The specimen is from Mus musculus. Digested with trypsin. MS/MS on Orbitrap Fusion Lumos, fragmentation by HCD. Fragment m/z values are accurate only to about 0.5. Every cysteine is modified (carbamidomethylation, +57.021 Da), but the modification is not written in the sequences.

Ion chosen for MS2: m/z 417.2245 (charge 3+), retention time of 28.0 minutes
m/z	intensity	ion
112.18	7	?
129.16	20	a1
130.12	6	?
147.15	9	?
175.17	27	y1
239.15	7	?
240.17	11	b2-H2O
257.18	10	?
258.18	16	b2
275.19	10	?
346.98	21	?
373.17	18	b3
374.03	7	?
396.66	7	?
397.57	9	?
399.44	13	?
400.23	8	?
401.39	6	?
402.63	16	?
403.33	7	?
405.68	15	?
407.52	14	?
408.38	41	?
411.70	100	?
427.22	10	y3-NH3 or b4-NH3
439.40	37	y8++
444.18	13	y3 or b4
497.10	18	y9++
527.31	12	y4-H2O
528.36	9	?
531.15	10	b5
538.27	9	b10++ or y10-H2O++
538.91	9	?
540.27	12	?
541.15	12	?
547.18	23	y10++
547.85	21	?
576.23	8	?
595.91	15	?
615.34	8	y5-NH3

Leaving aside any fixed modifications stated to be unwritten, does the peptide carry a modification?
No, there is none to report.

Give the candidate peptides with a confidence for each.
RTDASSSTLRR
Match confidence: high, 99%

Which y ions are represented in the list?
y1, y8, y9 and y10.